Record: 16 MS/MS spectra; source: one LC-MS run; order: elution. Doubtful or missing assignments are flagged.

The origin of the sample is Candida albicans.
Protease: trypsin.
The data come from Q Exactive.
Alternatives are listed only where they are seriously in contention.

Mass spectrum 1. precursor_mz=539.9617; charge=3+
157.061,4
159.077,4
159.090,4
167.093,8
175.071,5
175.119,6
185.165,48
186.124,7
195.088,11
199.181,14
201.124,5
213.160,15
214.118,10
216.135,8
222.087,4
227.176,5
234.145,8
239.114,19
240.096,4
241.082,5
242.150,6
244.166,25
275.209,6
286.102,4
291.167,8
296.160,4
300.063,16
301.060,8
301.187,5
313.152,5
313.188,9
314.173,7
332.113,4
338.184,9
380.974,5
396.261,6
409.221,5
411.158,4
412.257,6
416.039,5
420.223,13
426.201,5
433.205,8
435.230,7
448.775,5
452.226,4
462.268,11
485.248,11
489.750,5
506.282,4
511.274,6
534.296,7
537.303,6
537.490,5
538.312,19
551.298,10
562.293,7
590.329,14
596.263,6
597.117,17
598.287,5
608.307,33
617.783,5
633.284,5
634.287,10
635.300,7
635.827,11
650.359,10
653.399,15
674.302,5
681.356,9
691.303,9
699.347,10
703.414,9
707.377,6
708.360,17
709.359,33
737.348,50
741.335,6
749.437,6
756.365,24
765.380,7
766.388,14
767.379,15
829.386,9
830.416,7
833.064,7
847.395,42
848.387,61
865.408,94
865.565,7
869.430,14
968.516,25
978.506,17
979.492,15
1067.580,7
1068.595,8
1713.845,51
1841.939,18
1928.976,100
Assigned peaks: 291.167 is y3, 562.293 is y5, 699.347 is y6, 756.365 is y7, 435.230 is y8 2+, 968.516 is y9, 1067.580 is y10, 534.296 is y10 2+, 506.282 is y14 3+, 239.114 is b2, 338.184 is b3, 452.226 is b4, 551.298 is b5, 650.359 is b6, 749.437 is b7, 186.124 is y2-H2O
Plausible peptides:
1) THVNVVVIGHVD(+57.02)SGK | very weak, 30%
2) THVNVVVIGH(+57.02)VDSGK | very weak, 10%
The doubt is over which residue is modified.

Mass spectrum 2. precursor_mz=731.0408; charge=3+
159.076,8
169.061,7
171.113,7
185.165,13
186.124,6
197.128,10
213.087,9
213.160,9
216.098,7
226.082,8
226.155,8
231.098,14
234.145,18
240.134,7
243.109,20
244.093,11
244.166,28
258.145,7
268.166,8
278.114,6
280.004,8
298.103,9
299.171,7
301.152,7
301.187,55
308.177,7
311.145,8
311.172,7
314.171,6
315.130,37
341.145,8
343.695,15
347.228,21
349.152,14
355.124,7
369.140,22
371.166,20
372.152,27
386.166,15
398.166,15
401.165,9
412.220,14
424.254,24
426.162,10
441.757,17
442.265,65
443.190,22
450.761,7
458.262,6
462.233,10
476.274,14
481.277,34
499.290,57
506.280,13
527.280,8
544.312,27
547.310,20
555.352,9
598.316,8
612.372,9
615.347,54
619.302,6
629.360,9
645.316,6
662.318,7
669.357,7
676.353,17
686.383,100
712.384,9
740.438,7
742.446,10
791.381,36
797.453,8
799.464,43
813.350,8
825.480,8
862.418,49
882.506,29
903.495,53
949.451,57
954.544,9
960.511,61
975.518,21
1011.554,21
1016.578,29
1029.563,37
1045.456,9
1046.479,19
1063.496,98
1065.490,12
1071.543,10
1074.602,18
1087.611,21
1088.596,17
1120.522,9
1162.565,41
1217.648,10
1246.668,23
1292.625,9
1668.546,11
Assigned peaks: 234.145 is y2, 347.228 is y3, 476.274 is y4, 547.310 is y5, 676.353 is y6, 791.381 is y7, 862.418 is y8, 949.451 is y9, 1063.496 is y10, 1162.565 is y11, 544.312 is b5, 615.347 is b6, 308.177 is b6 2+, 686.383 is b7, 343.695 is b7 2+, 799.464 is b8, 450.761 is b9 2+, 1029.563 is b10, 458.262 is y4-H2O, 1046.479 is y10-NH3, 527.280 is b5-NH3, 598.316 is b6-NH3, 299.171 is b6-H2O 2+, 669.357 is b7-NH3, 882.506 is b9-H2O, 441.757 is b9-H2O 2+, 1011.554 is b10-H2O, 506.280 is b10-H2O 2+, 159.076 is int SA, 171.113 is int AV, 213.087 is int TE-H2O, 231.098 is int TE, 240.134 is int SAV-H2O, 258.145 is int SAV, 301.152 is int VNS, 314.171 is int AEL
Plausible peptides:
1) K(+57.02)TSAVAALTEVNSADEAELSK | weak, 50%
2) (+57.02)-KTSAVAALTEVNSADEAELSK | very weak, 35%
The doubt is over which residue is modified.

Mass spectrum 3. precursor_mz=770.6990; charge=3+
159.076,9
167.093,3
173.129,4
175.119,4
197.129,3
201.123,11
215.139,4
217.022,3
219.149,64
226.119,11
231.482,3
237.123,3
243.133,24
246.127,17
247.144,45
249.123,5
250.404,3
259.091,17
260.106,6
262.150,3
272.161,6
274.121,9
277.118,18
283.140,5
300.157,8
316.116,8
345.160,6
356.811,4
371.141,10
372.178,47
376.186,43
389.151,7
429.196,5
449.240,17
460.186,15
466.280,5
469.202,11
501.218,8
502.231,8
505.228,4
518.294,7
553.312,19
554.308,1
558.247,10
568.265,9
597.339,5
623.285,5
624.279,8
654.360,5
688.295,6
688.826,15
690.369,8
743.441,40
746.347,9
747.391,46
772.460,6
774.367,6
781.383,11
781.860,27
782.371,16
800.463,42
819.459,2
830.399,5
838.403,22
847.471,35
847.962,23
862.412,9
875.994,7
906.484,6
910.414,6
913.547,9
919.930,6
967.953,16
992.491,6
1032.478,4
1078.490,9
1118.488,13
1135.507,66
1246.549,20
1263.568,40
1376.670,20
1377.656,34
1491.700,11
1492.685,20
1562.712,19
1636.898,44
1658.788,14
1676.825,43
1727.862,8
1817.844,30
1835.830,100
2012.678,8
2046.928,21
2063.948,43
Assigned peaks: 466.280 is y3, 553.312 is y4, 747.391 is y5, 862.412 is y6, 1078.490 is y8, 1135.507 is y9, 568.265 is y9 2+, 1263.568 is y10, 1376.670 is y11, 688.826 is y11 2+, 1491.700 is y12, 746.347 is y12 2+, 1562.712 is y13, 781.860 is y13 2+, 838.403 is y14 2+, 1835.830 is y15, 967.953 is y16 2+, 2063.948 is y17, 1032.478 is y17 2+, 247.144 is b2, 376.186 is b3, 1118.488 is y9-NH3, 1246.549 is y10-NH3, 623.285 is y10-H2O 2+, 1658.788 is y14-NH3, 1817.844 is y15-H2O, 2046.928 is y17-NH3, 219.149 is a2, 246.127 is int C(+57.02)L-CO, 249.123 is int FE-CO, 260.106 is int VC(+57.02), 274.121 is int C(+57.02)L, 277.118 is int FE, 300.157 is int LAD, 345.160 is int C(+57.02)LA, 371.141 is int EVC(+57.02)-H2O, 389.151 is int EVC(+57.02), 460.186 is int C(+57.02)LAD, 502.231 is int EVC(+57.02)L
Plausible peptides:
1) VFEVC(+57.02)LADLQGSEDH(+57.02)SYRK | weak, 55%
2) VFEVC(+57.02)LADLQGSED(+57.02)HSYRK | very weak, 15%
The doubt is over which residue is modified.

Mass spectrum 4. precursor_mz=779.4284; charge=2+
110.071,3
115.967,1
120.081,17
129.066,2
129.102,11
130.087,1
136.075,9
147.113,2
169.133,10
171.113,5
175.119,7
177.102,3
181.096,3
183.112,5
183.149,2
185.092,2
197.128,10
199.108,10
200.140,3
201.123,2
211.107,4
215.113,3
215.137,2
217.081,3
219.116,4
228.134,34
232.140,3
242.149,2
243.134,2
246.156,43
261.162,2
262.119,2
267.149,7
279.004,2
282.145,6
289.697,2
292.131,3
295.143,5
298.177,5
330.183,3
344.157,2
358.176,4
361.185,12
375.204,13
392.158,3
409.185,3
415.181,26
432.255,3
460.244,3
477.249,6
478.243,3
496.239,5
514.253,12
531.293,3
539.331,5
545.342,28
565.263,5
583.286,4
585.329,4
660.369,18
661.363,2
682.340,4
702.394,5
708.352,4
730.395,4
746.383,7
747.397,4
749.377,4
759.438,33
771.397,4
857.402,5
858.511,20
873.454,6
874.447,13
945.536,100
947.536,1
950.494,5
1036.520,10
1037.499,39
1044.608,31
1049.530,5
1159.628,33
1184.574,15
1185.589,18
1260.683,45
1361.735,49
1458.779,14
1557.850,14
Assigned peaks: none
Plausible peptides: none found

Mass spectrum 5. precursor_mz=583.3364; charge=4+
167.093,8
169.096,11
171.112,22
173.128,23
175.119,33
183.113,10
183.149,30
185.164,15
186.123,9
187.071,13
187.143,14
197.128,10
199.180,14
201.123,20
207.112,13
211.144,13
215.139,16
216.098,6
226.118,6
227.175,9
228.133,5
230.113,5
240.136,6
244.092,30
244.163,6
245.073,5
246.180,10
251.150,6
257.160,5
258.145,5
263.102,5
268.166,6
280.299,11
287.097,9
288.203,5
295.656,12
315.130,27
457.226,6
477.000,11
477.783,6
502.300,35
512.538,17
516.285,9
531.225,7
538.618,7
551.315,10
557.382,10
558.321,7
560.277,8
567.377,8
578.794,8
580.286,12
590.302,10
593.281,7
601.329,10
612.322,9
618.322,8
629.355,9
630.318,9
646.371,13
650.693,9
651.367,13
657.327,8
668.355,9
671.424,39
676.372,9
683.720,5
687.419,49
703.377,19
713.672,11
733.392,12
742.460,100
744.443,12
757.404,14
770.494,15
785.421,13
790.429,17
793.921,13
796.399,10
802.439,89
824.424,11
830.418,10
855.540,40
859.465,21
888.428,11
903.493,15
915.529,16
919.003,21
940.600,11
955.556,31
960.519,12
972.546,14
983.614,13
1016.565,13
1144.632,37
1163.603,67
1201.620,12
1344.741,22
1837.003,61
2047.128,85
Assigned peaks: 175.119 is y1, 502.300 is y4, 687.419 is y6, 802.439 is y7, 915.529 is y8, 1016.565 is y9, 1144.632 is y11, 629.355 is y12 2+, 1344.741 is y13, 551.315 is y15 3+, 1837.003 is y17, 919.003 is y17 2+, 650.693 is y18 3+, 2047.128 is y19, 512.538 is y19 4+, 171.112 is b2, 257.160 is y2-NH3, 785.421 is y7-NH3, 230.113 is int GAT, 240.136 is int SIG-H2O, 258.145 is int SIG, 268.166 is int GLP, 590.302 is int PIGQH(+57.02)
Plausible peptides:
1) LGLPIGQH(+57.02)ISIGATIDGKEVVR | moderate, 65%

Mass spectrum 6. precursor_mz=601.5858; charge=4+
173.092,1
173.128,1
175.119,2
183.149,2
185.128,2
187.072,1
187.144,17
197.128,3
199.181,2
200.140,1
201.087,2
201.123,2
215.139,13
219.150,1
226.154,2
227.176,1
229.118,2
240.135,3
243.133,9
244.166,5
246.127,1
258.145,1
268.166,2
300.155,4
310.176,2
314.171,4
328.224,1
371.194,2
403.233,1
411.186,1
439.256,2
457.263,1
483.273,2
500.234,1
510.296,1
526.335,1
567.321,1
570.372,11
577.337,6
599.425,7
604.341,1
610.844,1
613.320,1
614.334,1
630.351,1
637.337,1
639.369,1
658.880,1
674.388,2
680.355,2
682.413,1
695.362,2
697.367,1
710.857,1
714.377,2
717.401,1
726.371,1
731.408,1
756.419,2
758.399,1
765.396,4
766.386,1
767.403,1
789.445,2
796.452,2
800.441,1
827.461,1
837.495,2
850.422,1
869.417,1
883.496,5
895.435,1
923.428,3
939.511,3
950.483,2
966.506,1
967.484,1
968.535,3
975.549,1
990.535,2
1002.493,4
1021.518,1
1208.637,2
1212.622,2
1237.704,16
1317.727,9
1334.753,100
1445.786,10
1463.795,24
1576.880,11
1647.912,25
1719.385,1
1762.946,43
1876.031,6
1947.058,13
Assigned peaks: 175.119 is y1, 570.372 is y4, 883.496 is y7, 1237.704 is y10, 1334.753 is y11, 1463.795 is y12, 1576.880 is y13, 1647.912 is y14, 1762.946 is y15, 1876.031 is y16, 1947.058 is y17, 215.139 is b2, 328.224 is b3, 457.263 is b4, 756.419 is b7, 610.844 is y10-NH3 2+, 1317.727 is y11-NH3, 658.880 is y11-H2O 2+, 1445.786 is y12-H2O, 197.128 is b2-H2O, 439.256 is b4-H2O, 510.296 is b5-H2O, 800.441 is b15-H2O 2+, 187.144 is a2, 173.092 is int EA-CO, 185.128 is int AI, 187.072 is int DA, 199.181 is int LL-CO, 201.087 is int EA, 201.123 is int ID-CO, 227.176 is int LL, 229.118 is int ID, 243.133 is int LE, 300.155 is int AID, 314.171 is int LEA, 371.194 is int AIDA
Plausible peptides:
1) TLLEAIDAIEPPTRPTDK(+57.02)PLR | moderate, 70%

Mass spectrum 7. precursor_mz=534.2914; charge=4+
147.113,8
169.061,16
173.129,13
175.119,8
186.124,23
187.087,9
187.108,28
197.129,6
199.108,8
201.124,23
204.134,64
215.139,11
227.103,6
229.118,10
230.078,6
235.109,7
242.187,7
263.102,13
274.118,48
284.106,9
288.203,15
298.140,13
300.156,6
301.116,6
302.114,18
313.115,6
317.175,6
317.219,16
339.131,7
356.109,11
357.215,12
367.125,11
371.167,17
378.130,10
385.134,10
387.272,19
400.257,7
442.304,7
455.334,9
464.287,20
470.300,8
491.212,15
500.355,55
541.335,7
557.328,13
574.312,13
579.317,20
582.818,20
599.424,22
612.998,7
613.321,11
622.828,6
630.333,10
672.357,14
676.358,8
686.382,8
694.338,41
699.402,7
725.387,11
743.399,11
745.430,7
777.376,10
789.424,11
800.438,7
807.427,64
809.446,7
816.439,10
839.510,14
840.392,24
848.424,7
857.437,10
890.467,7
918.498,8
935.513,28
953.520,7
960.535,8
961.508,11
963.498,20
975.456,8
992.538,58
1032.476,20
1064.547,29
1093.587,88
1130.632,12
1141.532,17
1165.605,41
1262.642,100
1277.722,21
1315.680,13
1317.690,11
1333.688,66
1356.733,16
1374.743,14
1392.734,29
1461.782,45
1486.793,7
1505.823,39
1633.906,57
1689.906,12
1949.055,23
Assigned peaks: 204.134 is y1, 317.219 is y2, 464.287 is y3, 579.317 is y4, 694.338 is y5, 807.427 is y6, 935.513 is y7, 992.538 is y8, 1093.587 is y9, 582.818 is y10 2+, 1277.722 is y11, 1392.734 is y12, 1505.823 is y13, 1633.906 is y14, 1949.055 is y17, 301.116 is b3, 857.437 is b8, 186.124 is y1-H2O, 187.108 is y1-NH3, 789.424 is y6-H2O, 918.498 is y7-NH3, 574.312 is y10-NH3 2+, 1374.743 is y12-H2O, 169.061 is b2-NH3, 385.134 is b4-NH3, 725.387 is b7-NH3, 300.156 is int DLA, 357.215 is int KID, 378.130 is int DDF, 400.257 is int TGKI, 442.304 is int TVKI, 470.300 is int KIDL, 491.212 is int IDDF
Plausible peptides:
1) ANDTVKIDLATGKIDDFIK(+57.02) | moderate, 75%

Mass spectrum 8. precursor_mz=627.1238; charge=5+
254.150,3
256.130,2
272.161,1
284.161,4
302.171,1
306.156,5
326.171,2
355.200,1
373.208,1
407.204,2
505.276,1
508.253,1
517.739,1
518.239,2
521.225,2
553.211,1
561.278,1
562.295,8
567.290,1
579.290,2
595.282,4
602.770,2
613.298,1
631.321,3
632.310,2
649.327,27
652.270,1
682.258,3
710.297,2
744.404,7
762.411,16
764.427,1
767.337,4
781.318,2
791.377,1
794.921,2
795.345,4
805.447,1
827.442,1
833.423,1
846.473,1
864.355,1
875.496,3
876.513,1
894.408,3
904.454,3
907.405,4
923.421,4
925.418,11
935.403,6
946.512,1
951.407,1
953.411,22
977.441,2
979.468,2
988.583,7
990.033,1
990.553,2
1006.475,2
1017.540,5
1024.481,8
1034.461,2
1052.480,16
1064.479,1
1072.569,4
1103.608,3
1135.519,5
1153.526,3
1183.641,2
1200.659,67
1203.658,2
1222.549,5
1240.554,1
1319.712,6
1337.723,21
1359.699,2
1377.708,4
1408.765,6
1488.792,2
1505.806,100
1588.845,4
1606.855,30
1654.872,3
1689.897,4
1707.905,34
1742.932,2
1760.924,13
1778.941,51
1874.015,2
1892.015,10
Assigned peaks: 505.276 is y4, 562.295 is y5, 649.327 is y6, 762.411 is y7, 875.496 is y8, 988.583 is y9, 1103.608 is y10, 1200.659 is y11, 1337.723 is y12, 1408.765 is y13, 1505.806 is y14, 1606.855 is y15, 1707.905 is y16, 1778.941 is y17, 1892.015 is y18, 946.512 is y18 2+, 990.033 is y19 2+, 272.161 is b3, 595.282 is b6, 767.337 is b8, 953.411 is b9, 1052.480 is b10, 1153.526 is b11, 1240.554 is b12, 631.321 is y6-H2O, 744.404 is y7-H2O, 1183.641 is y11-NH3, 1319.712 is y12-H2O, 1488.792 is y14-NH3, 1588.845 is y15-H2O, 794.921 is y15-H2O 2+, 1689.897 is y16-H2O, 1760.924 is y17-H2O, 1874.015 is y18-H2O, 254.150 is b3-H2O, 935.403 is b9-H2O, 1034.461 is b10-H2O, 517.739 is b10-H2O 2+, 1135.519 is b11-H2O, 1222.549 is b12-H2O, 1006.475 is b20-NH3 2+, 567.290 is a6, 925.418 is a9, 1024.481 is a10, 284.161 is int TSL-H2O, 302.171 is int TSL, 306.156 is int PAH, 326.171 is int PDL, 373.208 is int TSLA, 407.204 is int TPAH, 518.239 is int PAHPD
Plausible peptides:
1) GTLEGHN(+0.98)GWVTSLATTPAHPDLLLSGSRDK | strong, 95%

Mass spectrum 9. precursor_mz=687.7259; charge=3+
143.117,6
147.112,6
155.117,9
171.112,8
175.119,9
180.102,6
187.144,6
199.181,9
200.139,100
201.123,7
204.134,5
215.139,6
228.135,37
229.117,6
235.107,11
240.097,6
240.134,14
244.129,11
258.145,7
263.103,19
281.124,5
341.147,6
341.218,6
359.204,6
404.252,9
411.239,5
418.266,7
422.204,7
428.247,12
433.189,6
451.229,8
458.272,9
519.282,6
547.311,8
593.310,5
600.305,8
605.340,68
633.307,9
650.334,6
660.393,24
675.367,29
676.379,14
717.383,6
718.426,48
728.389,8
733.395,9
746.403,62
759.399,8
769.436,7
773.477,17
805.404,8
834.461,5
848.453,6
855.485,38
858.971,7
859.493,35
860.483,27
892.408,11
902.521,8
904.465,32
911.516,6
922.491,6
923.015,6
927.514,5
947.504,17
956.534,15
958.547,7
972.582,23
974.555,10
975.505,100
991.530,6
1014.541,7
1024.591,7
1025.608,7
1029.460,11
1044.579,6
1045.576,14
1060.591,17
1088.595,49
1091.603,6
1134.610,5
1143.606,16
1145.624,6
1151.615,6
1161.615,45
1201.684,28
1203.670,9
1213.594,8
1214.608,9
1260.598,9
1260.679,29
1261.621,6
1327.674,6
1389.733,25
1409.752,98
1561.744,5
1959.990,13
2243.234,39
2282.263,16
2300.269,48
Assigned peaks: 147.112 is y1, 404.252 is y3, 519.282 is y4, 675.367 is y6, 746.403 is y7, 859.493 is y8, 972.582 is y9, 805.404 is b7, 904.465 is b8, 975.505 is b9, 1088.595 is b10, 1201.684 is b11, 258.145 is y2-H2O, 728.389 is y7-H2O, 911.516 is b9-CH4SO, 1024.591 is b10-CH4SO, 228.135 is int GVA, 341.218 is int GVAL
Plausible peptides:
1) LM(+15.99)SRPFGVALLIAGVDKEK picked at isotope +1 | very strong, 98%

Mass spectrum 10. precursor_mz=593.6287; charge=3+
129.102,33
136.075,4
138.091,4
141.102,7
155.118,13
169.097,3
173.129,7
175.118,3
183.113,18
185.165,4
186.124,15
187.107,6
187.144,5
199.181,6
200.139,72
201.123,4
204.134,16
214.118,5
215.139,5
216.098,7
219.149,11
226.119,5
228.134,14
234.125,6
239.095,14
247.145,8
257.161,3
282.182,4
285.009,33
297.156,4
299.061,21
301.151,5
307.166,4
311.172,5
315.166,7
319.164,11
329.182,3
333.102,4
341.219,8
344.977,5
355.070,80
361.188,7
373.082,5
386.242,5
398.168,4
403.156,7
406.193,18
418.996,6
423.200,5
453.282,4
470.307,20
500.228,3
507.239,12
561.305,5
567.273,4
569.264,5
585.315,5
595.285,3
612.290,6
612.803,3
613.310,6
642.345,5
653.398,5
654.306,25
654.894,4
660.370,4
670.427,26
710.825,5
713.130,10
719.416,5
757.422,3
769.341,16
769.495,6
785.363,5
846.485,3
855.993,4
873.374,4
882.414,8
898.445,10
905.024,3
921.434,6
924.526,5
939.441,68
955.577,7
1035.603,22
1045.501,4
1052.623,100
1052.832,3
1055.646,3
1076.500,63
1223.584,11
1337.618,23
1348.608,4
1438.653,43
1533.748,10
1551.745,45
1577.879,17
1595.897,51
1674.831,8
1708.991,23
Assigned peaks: 204.134 is y1, 319.164 is y2, 406.193 is y3, 507.239 is y4, 654.306 is y5, 769.341 is y6, 882.414 is y7, 939.441 is y8, 1076.500 is y9, 1223.584 is y10, 612.290 is y10 2+, 1337.618 is y11, 1438.653 is y12, 1551.745 is y13, 228.134 is b2, 341.219 is b3, 186.124 is y1-H2O, 187.107 is y1-NH3, 301.151 is y2-H2O, 921.434 is y8-H2O, 710.825 is y12-H2O 2+, 1533.748 is y13-H2O, 200.139 is a2, 311.172 is int LTN-H2O, 329.182 is int LTN, 423.200 is int HGLD, 500.228 is int TNFH
Plausible peptides:
1) NLLTNFHGLDFTSDK(+57.02) | moderate, 75%

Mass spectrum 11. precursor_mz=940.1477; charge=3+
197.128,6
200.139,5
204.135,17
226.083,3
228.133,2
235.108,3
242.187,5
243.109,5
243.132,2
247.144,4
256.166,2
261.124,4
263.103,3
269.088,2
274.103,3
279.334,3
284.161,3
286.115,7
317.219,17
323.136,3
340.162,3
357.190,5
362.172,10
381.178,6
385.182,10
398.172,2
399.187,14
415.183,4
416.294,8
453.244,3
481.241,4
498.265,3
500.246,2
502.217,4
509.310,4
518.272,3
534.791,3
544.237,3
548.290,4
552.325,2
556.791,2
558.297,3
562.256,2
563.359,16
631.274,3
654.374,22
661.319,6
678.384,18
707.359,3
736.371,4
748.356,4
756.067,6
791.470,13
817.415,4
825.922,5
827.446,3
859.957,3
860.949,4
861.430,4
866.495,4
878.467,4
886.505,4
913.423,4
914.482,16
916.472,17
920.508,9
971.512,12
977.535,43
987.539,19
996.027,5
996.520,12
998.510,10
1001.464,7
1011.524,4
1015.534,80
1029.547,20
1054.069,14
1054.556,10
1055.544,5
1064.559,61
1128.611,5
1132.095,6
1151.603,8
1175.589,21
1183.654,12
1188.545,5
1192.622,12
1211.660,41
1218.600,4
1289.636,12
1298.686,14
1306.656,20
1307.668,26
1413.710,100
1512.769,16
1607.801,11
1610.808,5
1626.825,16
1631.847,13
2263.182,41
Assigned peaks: none
Plausible peptides: no peptide assigned

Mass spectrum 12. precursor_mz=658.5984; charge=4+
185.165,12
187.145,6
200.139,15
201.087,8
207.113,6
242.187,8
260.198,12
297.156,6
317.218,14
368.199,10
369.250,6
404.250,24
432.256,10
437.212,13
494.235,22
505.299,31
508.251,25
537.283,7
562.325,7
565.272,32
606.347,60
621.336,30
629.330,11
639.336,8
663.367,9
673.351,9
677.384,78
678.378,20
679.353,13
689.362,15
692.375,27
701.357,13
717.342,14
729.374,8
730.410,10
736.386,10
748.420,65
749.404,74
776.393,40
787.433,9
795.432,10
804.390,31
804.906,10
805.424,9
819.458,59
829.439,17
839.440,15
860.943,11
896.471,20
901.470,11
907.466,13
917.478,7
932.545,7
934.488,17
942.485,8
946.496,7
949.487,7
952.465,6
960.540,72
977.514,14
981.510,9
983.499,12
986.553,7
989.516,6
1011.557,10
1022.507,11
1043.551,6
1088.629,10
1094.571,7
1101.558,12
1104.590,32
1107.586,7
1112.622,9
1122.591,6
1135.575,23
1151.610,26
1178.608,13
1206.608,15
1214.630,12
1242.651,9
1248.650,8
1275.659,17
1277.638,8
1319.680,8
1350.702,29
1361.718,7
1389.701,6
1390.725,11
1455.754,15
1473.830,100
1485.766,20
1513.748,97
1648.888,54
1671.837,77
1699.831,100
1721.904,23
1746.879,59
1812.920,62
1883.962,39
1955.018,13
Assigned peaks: 260.198 is y2, 317.218 is y3, 404.250 is y4, 505.299 is y5, 606.347 is y6, 677.384 is y7, 748.420 is y8, 819.458 is y9, 932.545 is y10, 1648.888 is y15, 977.514 is y18 2+, 494.235 is b4, 565.272 is b5, 749.404 is b7, 896.471 is b8, 983.499 is b9, 1350.702 is b12, 1513.748 is b13, 1699.831 is b14, 1812.920 is b15, 1883.962 is b16, 942.485 is b16 2+, 1955.018 is b17, 242.187 is y2-H2O, 730.410 is y8-H2O, 537.283 is a5, 1485.766 is a13, 1671.837 is a14, 437.212 is int EVHA
Plausible peptides:
1) (+57.02)-AEVHALAFSPNRYWLAAATTSGIK | very weak, 30%
2) AEVH(+57.02)ALAFSPNRYWLAAATTSGIK | very weak, 25%
The doubt is over which residue is modified.

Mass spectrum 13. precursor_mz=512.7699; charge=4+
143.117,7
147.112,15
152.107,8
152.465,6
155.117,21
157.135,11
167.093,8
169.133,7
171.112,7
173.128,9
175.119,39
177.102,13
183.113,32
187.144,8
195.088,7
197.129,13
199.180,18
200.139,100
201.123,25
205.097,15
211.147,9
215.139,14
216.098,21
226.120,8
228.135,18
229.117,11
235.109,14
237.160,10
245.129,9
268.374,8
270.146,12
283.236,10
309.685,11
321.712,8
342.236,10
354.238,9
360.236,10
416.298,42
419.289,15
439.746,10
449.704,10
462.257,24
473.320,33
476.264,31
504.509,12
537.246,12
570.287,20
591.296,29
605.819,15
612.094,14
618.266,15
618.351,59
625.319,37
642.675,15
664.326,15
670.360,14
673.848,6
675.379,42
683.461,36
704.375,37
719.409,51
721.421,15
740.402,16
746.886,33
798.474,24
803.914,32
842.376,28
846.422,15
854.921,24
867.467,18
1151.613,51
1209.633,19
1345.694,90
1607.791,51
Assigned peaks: 175.119 is y1, 416.298 is y3, 618.351 is y5, 309.685 is y5 2+, 719.409 is y6, 1151.613 is y10, 1345.694 is y11, 746.886 is y12 2+, 803.914 is y13 2+, 228.135 is b2, 625.319 is b16 3+, 200.139 is a2
Plausible peptides:
1) NLLTNFH(+57.02)GLDFTSDKLR | moderate, 65%

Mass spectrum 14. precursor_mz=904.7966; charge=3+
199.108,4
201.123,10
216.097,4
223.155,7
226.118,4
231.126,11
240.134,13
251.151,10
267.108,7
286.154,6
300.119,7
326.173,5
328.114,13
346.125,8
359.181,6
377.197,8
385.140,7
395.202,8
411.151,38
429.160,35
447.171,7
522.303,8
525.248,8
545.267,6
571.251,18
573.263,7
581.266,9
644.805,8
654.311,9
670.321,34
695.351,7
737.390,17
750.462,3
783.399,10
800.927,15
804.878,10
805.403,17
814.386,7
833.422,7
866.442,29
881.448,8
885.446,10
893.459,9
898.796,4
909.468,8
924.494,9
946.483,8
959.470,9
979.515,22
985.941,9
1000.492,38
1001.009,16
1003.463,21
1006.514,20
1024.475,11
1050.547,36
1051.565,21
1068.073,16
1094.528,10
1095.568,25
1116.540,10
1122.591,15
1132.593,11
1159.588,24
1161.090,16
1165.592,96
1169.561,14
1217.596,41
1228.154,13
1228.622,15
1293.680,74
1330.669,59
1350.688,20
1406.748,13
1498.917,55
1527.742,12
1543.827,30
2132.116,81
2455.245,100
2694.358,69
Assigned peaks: 522.303 is y4, 737.390 is y6, 866.442 is y7, 979.515 is y8, 1050.547 is y9, 1165.592 is y10, 1293.680 is y11, 1406.748 is y12, 800.927 is y13 2+, 2132.116 is y18, 1159.588 is y20 2+, 2455.245 is y21, 395.202 is b3, 581.266 is b5, 1169.561 is b20 2+, 240.134 is b2-H2O, 377.197 is b3-H2O, 1094.528 is b10-H2O, 644.805 is b11-H2O 2+, 898.796 is precursor-H2O 3+
Plausible peptides:
1) EKHEGGFDLVH(+57.02)IKDALENTFVTR | weak, 40%
2) EKHE(+57.02)GGFDLVHIKDALENTFVTR | very weak, 25%
3) EKHEGGFD(+57.02)LVHIKDALENTFVTR | very weak, 5%
The doubt is over which residue is modified.

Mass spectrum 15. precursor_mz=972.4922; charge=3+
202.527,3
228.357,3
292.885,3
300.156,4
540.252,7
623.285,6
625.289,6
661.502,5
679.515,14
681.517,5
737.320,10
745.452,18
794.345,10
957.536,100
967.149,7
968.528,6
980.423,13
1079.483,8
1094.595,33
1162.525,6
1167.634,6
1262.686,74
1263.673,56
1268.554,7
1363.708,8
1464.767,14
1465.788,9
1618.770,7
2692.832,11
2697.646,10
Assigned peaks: 745.452 is y7, 957.536 is y9, 1094.595 is y10, 1262.686 is y12, 1464.767 is y14, 968.528 is y19 2+, 300.156 is b3, 623.285 is b6, 737.320 is b7, 794.345 is b8, 980.423 is b9, 1079.483 is b10, 540.252 is b10 2+, 1162.525 is b11-H2O, 625.289 is b12-H2O 2+
Plausible peptides:
1) (+27.99)-GTLEGHNGWVTSLATTPAHPDLLLSGSR | very weak, 30%
2) GT(+27.99)LEGHNGWVTSLATTPAHPDLLLSGSR | very weak, 10%
The doubt is over which residue is modified.

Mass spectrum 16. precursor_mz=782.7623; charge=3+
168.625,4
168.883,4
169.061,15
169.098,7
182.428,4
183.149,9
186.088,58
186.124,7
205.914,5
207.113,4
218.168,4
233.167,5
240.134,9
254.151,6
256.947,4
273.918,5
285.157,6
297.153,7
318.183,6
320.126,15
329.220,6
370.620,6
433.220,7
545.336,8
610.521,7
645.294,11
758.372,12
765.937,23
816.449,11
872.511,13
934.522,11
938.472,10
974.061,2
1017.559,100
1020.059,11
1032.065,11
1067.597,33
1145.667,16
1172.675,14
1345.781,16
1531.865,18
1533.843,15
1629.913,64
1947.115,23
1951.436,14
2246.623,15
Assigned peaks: 545.336 is y4, 1017.559 is y8, 1145.667 is y9, 1345.781 is y11, 765.937 is y14 2+, 1629.913 is y15, 1947.115 is y18, 974.061 is y18 2+, 186.088 is b2, 285.157 is b3, 169.061 is b2-NH3, 318.183 is int GFL, 320.126 is int DGF, 329.220 is int SLK, 645.294 is int PEFVD(+57.02)
Plausible peptides:
1) ANVDGFLVGGASLKPEFVD(+57.02)IIK | very weak, 30%